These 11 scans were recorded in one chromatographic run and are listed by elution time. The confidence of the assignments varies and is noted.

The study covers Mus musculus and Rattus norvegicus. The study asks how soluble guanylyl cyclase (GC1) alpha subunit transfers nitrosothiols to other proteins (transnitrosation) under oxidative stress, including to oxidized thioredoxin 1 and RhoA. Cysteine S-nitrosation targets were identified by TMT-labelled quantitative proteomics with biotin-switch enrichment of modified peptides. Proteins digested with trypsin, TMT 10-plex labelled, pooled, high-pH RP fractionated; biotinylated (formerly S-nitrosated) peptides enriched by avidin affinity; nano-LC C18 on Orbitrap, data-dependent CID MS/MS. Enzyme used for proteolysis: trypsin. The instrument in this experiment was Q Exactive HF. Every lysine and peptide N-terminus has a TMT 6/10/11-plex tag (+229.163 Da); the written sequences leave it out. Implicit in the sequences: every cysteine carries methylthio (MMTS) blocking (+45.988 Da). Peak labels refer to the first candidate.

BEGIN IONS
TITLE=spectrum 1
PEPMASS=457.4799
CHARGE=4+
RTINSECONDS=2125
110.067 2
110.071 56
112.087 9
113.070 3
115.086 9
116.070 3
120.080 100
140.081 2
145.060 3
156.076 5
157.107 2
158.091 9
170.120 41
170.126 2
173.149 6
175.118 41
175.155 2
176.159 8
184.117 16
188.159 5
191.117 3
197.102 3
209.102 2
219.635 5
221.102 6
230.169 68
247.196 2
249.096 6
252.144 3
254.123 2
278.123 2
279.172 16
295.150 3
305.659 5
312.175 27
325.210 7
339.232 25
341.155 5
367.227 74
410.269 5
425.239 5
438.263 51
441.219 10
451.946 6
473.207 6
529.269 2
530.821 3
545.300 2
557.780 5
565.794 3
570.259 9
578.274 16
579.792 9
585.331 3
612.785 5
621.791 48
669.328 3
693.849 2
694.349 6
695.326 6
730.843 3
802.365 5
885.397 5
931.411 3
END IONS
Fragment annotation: 110.071 -> immonium H | 112.087 -> immonium R-NH3 | 120.080 -> immonium F | 145.060 -> int SG | 157.107 -> y1-H2O | 158.091 -> y1-NH3 | 175.118 -> y1 | 184.117 -> b1++ | 219.635 -> b2++ | 230.169 -> intact tag | 295.150 -> y2-NH3 | 312.175 -> y2 | 339.232 -> a1 | 367.227 -> b1 | 410.269 -> a2 | 438.263 -> b2 | 441.219 -> y3 | 529.269 -> b8++ | 570.259 -> y4 | 578.274 -> y10++ | 579.792 -> b9++ | 585.331 -> b3 | 612.785 -> y11-H2O++ | 621.791 -> y11++ | 669.328 -> y5 | 693.849 -> b11++ | 695.326 -> y12++ | 730.843 -> y13++ | 885.397 -> y7
First choice: HAFSGGRDTVEEHR
ID confidence: very high
Chemical formula: C74[13C]4H120N25[15N]O25
Monoisotopic mass: 1825.9022 Da
Residues the ladder does not order: G5-R7

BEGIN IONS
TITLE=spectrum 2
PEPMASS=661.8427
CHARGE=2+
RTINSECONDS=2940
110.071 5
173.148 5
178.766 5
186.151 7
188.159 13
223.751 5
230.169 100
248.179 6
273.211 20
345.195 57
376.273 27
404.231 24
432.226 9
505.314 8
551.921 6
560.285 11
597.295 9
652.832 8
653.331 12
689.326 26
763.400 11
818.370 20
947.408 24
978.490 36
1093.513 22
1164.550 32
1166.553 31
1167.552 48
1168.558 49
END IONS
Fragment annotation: 230.169 -> intact tag | 345.195 -> b1 | 376.273 -> y1 | 404.231 -> a2 | 432.226 -> b2 | 505.314 -> y2 | 560.285 -> b3 | 652.832 -> parent-H2O++ | 653.331 -> parent-NH3++ | 689.326 -> b4 | 763.400 -> y4 | 818.370 -> b5 | 947.408 -> b6 | 978.490 -> y6
First choice: DSQEEEK
ID confidence: very high
Chemical formula: C49[13C]8H93N11[15N]2O22
Monoisotopic mass: 1321.6767 Da
Residues the ladder does not order: none

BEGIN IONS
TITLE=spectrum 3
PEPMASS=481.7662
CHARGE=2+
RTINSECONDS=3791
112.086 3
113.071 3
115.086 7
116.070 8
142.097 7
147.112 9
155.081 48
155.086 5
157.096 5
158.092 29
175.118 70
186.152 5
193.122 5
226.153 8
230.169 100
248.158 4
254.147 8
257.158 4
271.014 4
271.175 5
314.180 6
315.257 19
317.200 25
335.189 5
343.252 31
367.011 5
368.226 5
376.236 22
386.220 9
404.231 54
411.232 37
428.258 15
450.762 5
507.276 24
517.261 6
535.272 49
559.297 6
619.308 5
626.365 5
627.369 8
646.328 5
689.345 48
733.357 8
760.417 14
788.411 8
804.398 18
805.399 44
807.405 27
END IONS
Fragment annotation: 112.086 -> immonium R-NH3 | 155.081 -> int PG | 157.096 -> int GV | 158.092 -> y1-NH3 | 175.118 -> y1 | 230.169 -> intact tag | 254.147 -> int PGV | 257.158 -> y2-NH3 | 314.180 -> y3-NH3 | 317.200 -> b1 | 376.236 -> a2 | 386.220 -> b2-H2O | 404.231 -> b2 | 411.232 -> y4-NH3 | 428.258 -> y4 | 507.276 -> a3 | 517.261 -> b3-H2O | 535.272 -> b3 | 559.297 -> y5 | 646.328 -> y6 | 689.345 -> b5 | 760.417 -> a6 | 788.411 -> b6
First choice: SSMPGVR
ID confidence: very high
Chemical formula: C37[13C]4H72N11[15N]O12S
Monoisotopic mass: 961.5218 Da
Protein match: Vimentin (Vim, P31000)
Protein's organism: Rattus norvegicus
Residues the ladder does not order: P4-G5

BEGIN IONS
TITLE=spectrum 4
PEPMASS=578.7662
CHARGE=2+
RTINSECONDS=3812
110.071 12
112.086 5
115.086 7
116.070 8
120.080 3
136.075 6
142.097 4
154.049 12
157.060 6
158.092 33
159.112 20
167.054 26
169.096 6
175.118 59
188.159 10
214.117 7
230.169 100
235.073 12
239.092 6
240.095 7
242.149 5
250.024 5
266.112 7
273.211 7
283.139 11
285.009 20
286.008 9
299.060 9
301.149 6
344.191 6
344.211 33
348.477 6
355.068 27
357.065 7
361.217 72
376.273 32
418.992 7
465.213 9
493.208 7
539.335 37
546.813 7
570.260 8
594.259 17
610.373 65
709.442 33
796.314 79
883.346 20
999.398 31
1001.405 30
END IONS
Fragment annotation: 112.086 -> immonium R-NH3 | 158.092 -> y1-NH3 | 175.118 -> y1 | 230.169 -> intact tag | 344.191 -> y3-NH3 | 344.211 -> b1 | 361.217 -> y3 | 465.213 -> a2 | 493.208 -> b2 | 594.259 -> b3 | 796.314 -> b5 | 883.346 -> b6
First choice: NCTSDSVR
ID confidence: very high
Chemical formula: C41[13C]4H78N13[15N]O17S2
Monoisotopic mass: 1155.5215 Da
Residues the ladder does not order: S4-D5

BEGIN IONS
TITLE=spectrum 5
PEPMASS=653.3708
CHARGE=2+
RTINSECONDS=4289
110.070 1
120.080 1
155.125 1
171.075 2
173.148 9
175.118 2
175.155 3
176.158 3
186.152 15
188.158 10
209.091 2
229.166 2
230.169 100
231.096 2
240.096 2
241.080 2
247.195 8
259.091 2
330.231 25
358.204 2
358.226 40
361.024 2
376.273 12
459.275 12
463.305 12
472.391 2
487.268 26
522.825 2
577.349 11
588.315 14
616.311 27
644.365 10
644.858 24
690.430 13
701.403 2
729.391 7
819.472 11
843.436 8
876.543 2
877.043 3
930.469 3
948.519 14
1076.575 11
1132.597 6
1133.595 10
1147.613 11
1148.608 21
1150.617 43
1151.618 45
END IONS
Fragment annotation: 230.169 -> intact tag | 231.096 -> int EE-CO | 241.080 -> int EE-H2O | 259.091 -> int EE | 330.231 -> a1 | 358.226 -> b1 | 376.273 -> y1 | 459.275 -> a2 | 463.305 -> y2 | 487.268 -> b2 | 577.349 -> y3 | 588.315 -> a3 | 616.311 -> b3 | 644.365 -> parent-H2O++ | 644.858 -> parent-NH3++ | 690.430 -> y4 | 701.403 -> a4 | 729.391 -> b4 | 819.472 -> y5 | 843.436 -> b5 | 930.469 -> b6 | 948.519 -> y6
First choice: QEELNSK
ID confidence: very high
Chemical formula: C50[13C]8H98N12[15N]2O19
Monoisotopic mass: 1304.7342 Da
Residues the ladder does not order: none

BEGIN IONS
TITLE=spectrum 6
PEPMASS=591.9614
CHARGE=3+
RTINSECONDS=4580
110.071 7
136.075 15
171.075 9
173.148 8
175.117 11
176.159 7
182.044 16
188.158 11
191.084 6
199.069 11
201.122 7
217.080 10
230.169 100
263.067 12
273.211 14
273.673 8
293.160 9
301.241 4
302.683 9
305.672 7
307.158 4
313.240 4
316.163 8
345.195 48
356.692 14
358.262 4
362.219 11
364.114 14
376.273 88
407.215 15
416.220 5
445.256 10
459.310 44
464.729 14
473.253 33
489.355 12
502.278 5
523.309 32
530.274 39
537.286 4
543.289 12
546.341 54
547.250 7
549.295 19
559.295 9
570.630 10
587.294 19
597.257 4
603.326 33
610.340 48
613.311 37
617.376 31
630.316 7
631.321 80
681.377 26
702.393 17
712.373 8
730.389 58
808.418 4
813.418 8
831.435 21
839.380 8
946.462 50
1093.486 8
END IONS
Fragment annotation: 199.069 -> int TD-H2O | 201.122 -> int TV | 217.080 -> int TD | 230.169 -> intact tag | 263.067 -> int DM[Oxidation] | 273.673 -> y3-CH4SO++ | 305.672 -> y3++ | 345.195 -> b1 | 358.262 -> y1-H2O | 364.114 -> int TDM[Oxidation] | 376.273 -> y1 | 445.256 -> a2 | 459.310 -> y2-CH4SO | 473.253 -> b2 | 502.278 -> a3 | 523.309 -> y2 | 530.274 -> b3 | 546.341 -> y3-CH4SO | 570.630 -> parent-CH4SO+++ | 603.326 -> a4 | 610.340 -> y3 | 613.311 -> b4-H2O | 617.376 -> y4-CH4SO | 631.321 -> b4 | 681.377 -> y4 | 702.393 -> a5 | 712.373 -> b5-H2O | 730.389 -> b5 | 813.418 -> b6-H2O | 831.435 -> b6 | 946.462 -> b7
First choice: DQGTVTDM[Oxidation]ASM[Oxidation]K
ID confidence: very high
Chemical formula: C66[13C]8H126N16[15N]2O27S2
Monoisotopic mass: 1772.8690 Da
Residues the ladder does not order: none

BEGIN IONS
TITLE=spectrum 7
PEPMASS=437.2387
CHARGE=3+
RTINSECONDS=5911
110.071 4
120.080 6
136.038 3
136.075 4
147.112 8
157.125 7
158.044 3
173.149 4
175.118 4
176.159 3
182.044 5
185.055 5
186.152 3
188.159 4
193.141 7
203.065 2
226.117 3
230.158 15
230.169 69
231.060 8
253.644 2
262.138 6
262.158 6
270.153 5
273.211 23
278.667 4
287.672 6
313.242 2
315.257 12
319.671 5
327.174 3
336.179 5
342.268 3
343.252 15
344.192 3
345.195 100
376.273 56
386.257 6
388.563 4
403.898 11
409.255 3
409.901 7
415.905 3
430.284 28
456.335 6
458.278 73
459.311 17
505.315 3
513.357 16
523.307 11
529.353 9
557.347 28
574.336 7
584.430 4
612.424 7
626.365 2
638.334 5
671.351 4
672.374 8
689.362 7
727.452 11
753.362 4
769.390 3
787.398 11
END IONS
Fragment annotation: 203.065 -> int DD-CO | 230.158 -> y2-CH4SO++ | 230.169 -> intact tag | 231.060 -> int DD | 253.644 -> y2-NH3++ | 262.158 -> y2++ | 345.195 -> b1 | 376.273 -> y1 | 415.905 -> parent-CH4SO+++ | 430.284 -> a2 | 458.278 -> b2 | 459.311 -> y2-CH4SO | 523.307 -> y2 | 769.390 -> b5-H2O | 787.398 -> b5
First choice: DLDDVM[Oxidation]K
ID confidence: moderate
Runners-up: DLDVDM[Oxidation]K (very low)
The order of two neighbouring residues is in doubt.

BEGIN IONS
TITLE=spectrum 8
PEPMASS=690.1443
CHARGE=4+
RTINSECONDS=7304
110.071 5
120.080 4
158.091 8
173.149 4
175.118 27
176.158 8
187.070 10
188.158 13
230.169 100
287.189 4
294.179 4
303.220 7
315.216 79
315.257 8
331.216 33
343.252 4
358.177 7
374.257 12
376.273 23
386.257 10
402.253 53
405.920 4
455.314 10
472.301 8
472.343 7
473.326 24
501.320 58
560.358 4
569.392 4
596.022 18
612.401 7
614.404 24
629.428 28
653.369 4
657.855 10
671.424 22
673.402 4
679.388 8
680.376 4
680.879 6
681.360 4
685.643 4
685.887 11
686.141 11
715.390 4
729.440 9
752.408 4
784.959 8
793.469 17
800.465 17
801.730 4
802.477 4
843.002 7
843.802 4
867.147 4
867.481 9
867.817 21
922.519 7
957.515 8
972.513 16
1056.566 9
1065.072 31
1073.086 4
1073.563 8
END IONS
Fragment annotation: 158.091 -> y1-NH3 | 175.118 -> y1 | 187.070 -> int GE | 230.169 -> intact tag | 303.220 -> a1 | 315.216 -> y3++ | 331.216 -> b1 | 374.257 -> a2 | 402.253 -> b2 | 405.920 -> y6+++ | 455.314 -> int PK | 472.301 -> int NK | 473.326 -> a3 | 501.320 -> b3 | 596.022 -> y11+++ | 612.401 -> y3-NH3 | 614.404 -> b4 | 629.428 -> y3 | 653.369 -> y13+++ | 671.424 -> b5 | 685.643 -> parent-H2O++++ | 685.887 -> parent-NH3++++ | 686.141 -> parent-NH3++++ isotope | 715.390 -> y15+++ | 729.440 -> y8++ | 784.959 -> y9-NH3++ | 793.469 -> y9++ | 800.465 -> b6 | 843.002 -> y10++ | 972.513 -> b8 | 1056.566 -> b16-NH3++ | 1065.072 -> b16++ | 1073.563 -> b9
First choice: TAVLGEGDTVQLENKDPKR
ID confidence: very high
Chemical formula: C111[13C]12H208N29[15N]3O38
Monoisotopic mass: 2756.5641 Da
Protein match: Pirin (Pir, Q5M827)
Protein's organism: Rattus norvegicus
Residues the ladder does not order: G7-D8, L12-E13, N14-D16, P17-K18

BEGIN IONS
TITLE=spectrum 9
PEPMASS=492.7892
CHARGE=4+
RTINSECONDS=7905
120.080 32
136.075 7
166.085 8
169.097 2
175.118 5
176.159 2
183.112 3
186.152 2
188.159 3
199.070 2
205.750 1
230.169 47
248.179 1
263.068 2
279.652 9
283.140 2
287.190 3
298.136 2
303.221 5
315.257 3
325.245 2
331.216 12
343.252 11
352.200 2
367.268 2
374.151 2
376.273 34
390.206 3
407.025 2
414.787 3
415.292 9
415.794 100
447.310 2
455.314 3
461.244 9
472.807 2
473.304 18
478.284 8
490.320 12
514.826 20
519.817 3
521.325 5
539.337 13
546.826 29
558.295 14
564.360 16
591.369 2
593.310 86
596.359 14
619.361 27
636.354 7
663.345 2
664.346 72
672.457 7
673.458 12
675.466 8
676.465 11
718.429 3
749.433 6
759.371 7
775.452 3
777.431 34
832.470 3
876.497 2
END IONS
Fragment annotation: 120.080 -> immonium F | 230.169 -> intact tag | 263.068 -> int M[Oxidation]D | 303.221 -> a1 | 331.216 -> b1 | 367.268 -> y2++ | 376.273 -> y1 | 415.794 -> y3++ | 455.314 -> int PK | 473.304 -> y4++ | 478.284 -> b2 | 514.826 -> y5-CH4SO++ | 546.826 -> y5++ | 564.360 -> y6-CH4SO++ | 593.310 -> b3 | 596.359 -> y6++ | 636.354 -> a4 | 664.346 -> b4 | 749.433 -> a5 | 777.431 -> b5 | 876.497 -> b6
First choice: TFDAIVM[Oxidation]DPKK
ID confidence: very high
Chemical formula: C81[13C]12H153N16[15N]3O24S
Monoisotopic mass: 1967.1370 Da
Residues the ladder does not order: none

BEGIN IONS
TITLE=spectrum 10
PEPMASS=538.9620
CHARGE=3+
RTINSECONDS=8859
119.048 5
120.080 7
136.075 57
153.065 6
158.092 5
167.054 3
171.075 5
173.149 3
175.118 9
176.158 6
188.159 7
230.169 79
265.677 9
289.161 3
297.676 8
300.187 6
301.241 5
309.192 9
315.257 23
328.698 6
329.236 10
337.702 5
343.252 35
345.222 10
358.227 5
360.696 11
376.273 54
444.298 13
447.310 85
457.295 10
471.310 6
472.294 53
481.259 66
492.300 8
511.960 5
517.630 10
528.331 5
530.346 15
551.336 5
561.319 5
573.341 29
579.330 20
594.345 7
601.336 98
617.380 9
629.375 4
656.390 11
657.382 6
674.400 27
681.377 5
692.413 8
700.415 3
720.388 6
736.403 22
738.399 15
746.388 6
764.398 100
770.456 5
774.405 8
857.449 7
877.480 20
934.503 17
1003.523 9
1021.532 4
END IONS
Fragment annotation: 136.075 -> immonium Y | 230.169 -> intact tag | 265.677 -> y3-CH4SO++ | 289.161 -> y3-NH3++ | 297.676 -> y3++ | 315.257 -> a1 | 343.252 -> b1 | 360.696 -> y5-H2O++ | 376.273 -> y1 | 444.298 -> a2 | 447.310 -> y2 | 472.294 -> b2 | 517.630 -> parent-CH4SO+++ | 530.346 -> y3-CH4SO | 573.341 -> a3 | 594.345 -> y3 | 601.336 -> b3 | 617.380 -> y4-CH4SO | 674.400 -> y5-CH4SO | 681.377 -> y4 | 720.388 -> y5-H2O | 736.403 -> a4 | 738.399 -> y5 | 746.388 -> b4-H2O | 764.398 -> b4 | 877.480 -> b5 | 934.503 -> b6 | 1003.523 -> b7-H2O | 1021.532 -> b7
First choice: LEEYLGSM[Oxidation]AK
ID confidence: very high
Chemical formula: C66[13C]8H121N13[15N]2O22S
Monoisotopic mass: 1613.8740 Da
Residues the ladder does not order: none

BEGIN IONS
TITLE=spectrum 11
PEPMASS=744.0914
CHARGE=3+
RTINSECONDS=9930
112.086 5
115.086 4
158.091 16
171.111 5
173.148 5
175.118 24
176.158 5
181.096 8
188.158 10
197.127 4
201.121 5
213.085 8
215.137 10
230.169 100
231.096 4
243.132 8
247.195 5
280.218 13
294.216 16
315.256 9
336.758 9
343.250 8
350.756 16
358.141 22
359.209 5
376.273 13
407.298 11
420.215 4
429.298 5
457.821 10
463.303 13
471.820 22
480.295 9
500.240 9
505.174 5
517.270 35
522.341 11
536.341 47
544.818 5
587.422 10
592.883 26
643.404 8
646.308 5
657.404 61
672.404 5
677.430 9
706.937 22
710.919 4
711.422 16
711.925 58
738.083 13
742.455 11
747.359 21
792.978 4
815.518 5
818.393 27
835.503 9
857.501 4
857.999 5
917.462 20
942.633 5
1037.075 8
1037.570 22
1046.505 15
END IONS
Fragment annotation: 112.086 -> immonium R-NH3 | 158.091 -> y1-NH3 | 171.111 -> int VA | 175.118 -> y1 | 213.085 -> int TE-H2O | 215.137 -> int LE-CO | 230.169 -> intact tag | 231.096 -> int TE | 243.132 -> int LE | 294.216 -> b1++ | 350.756 -> b2++ | 407.298 -> b3++ | 420.215 -> y4 | 463.303 -> b4-NH3++ | 471.820 -> b4++ | 500.240 -> y5-NH3 | 517.270 -> y5 | 536.341 -> b5++ | 587.422 -> b1 | 592.883 -> b6++ | 646.308 -> y6 | 657.404 -> b7++ | 706.937 -> b8++ | 738.083 -> parent-H2O+++ | 742.455 -> b9++ | 747.359 -> y7 | 792.978 -> b10++ | 818.393 -> y8 | 857.501 -> b11++ | 857.999 -> b11++ isotope | 917.462 -> y9 | 942.633 -> b4 | 1046.505 -> y10
First choice: KLLEELEVATEPTGSR
ID confidence: very high
Chemical formula: C92[13C]8H170N22[15N]2O32
Monoisotopic mass: 2229.2622 Da
Protein match: Immunoglobulin-binding protein 1 (Igbp1, O08836)
Protein's organism: Rattus norvegicus
Residues the ladder does not order: T13-S15